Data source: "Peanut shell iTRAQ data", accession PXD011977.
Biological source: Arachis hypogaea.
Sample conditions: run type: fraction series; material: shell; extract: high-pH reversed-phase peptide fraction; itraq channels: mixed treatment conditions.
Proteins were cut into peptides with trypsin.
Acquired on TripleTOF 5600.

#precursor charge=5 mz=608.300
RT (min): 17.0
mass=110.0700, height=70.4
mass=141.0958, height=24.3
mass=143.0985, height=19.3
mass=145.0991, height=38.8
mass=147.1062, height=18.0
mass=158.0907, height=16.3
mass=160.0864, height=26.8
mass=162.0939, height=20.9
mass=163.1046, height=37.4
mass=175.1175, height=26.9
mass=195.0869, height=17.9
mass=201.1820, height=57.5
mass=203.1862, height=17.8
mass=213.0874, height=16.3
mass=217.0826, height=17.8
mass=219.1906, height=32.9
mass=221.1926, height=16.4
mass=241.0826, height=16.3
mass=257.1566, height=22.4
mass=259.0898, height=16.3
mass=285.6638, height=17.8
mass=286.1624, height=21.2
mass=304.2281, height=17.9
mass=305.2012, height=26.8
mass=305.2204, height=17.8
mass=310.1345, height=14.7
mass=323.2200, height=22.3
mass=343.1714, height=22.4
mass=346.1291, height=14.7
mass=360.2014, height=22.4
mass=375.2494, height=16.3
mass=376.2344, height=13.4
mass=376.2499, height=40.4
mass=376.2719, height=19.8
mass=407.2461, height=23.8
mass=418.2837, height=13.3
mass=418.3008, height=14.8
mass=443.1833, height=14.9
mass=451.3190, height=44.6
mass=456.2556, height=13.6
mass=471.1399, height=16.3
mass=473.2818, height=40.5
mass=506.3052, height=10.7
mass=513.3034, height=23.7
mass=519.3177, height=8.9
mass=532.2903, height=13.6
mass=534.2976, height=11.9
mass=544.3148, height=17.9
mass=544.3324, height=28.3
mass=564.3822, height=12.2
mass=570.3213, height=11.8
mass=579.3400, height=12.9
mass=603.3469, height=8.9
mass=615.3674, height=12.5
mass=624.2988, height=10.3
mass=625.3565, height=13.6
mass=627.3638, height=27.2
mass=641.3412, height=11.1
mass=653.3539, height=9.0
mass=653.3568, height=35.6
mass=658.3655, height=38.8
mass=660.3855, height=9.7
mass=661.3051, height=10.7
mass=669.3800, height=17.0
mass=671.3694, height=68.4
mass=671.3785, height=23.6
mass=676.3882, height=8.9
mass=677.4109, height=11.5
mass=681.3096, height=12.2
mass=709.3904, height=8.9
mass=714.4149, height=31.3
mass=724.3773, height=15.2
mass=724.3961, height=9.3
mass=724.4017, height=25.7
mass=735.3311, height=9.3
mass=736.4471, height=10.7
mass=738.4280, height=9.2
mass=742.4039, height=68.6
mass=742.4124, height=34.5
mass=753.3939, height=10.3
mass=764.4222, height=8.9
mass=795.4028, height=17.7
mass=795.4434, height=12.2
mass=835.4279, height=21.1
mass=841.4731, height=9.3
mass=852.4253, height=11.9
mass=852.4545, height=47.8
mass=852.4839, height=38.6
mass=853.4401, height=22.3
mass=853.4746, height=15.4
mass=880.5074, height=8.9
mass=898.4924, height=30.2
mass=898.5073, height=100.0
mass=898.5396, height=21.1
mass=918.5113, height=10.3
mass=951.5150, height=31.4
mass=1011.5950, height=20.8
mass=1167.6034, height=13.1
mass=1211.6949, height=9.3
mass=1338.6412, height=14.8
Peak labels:
m/z 175.1175: y1
m/z 360.2014: y4
m/z 473.2818: y5
m/z 544.3148: y6
m/z 658.3655: y7
m/z 852.4545: y9
m/z 951.5150: y10
m/z 1167.6034: y12
m/z 1338.6412: y14
m/z 376.2499: b1
m/z 513.3034: b2
m/z 257.1566: b2(2+)
m/z 570.3213: b3
m/z 285.6638: b3(2+)
m/z 671.3785: b4
m/z 742.4124: b5
m/z 841.4731: b6
m/z 898.5073: b7
m/z 1011.5950: b8
m/z 506.3052: b8(2+)
m/z 158.0907: y1-NH3
m/z 343.1714: y4-NH3
m/z 456.2556: y5-NH3
m/z 641.3412: y7-NH3
m/z 835.4279: y9-NH3
m/z 661.3051: y14-NH3(2+)
m/z 653.3568: b4-H2O
m/z 724.4017: b5-H2O
m/z 880.5074: b7-H2O
m/z 714.4149: a5
m/z 110.0700: imm H
ID: (itraq8)-AHGTAVGLPTEDDMGNSEVGHNALGAGR
Chance of being right: 99%
Other candidates: nothing close
Intensity explained: 38%
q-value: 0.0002
Measured neutral mass: 3036.464 Da
Order taken from the database: P9-M14, G15-N16, S17-E18, G20-H21, G25-G27